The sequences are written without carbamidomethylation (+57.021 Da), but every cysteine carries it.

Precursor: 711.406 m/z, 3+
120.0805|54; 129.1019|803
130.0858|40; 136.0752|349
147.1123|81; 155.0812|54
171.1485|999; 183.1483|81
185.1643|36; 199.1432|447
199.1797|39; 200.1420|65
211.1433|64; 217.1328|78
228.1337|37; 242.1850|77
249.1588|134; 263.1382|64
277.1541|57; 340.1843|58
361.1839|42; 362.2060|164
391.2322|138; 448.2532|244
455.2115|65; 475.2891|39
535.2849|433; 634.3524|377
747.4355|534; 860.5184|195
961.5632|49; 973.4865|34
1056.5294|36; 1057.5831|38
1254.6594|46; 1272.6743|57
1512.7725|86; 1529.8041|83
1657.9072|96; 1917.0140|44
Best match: no reliable match
Measured neutral mass: 2131.196 Da

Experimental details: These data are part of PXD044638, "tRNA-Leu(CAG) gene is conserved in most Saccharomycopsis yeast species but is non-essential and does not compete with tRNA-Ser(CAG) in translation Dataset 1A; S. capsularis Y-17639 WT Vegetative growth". Species of origin: Saccharomycopsis capsularis. Cells scraped from plates, lysed and digested with LysC/trypsin using Preomics iST kit, with or without iST column fractionation; C18 nanoLC (60 or 180 min gradient) on Q Exactive, data-dependent top-12 HCD. Recorded for this sample: strain: NRRL Y-17639; genotype: wild type; material: cells; medium: YPD agar; time: vegetative growth, 3 days. Proteins were proteolysed with trypsin. Acquisition instrument: Q Exactive. Charge deconvolution was applied to those fragments whose charge was readable.